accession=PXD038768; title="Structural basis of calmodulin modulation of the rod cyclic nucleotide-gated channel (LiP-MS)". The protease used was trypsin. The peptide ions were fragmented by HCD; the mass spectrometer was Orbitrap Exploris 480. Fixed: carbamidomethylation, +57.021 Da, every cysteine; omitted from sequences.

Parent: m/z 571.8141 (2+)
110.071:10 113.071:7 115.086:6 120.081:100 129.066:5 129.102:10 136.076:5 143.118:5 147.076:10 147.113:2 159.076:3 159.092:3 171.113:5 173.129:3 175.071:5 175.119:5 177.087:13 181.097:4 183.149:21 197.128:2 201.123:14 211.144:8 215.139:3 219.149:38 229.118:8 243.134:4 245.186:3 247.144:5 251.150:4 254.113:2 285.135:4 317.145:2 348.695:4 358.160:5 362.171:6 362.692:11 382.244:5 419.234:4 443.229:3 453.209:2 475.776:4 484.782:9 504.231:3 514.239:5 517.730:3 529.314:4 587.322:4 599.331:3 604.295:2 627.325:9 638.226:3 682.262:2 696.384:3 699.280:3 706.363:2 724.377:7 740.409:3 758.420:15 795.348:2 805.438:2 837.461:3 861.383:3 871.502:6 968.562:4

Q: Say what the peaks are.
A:
  110.071 imm(H)
  120.081 imm(F)
  147.076 a2
  175.071 b2
  245.186 y2
  254.113 b3-H2O
  382.244 y3
  475.776 y8-H2O 2+
  484.782 y8 2+
  514.239 internal-TQFH
  529.314 y4
  587.322 internal-PLTQF
  724.377 internal-PLTQFH
  740.409 y6-H2O
  758.420 y6
  871.502 y7
  968.562 y8

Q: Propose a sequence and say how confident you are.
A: SSPLTQFHLL
Estimated confidence: secure

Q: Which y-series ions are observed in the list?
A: y2, y3, y4, y6, y7 and y8.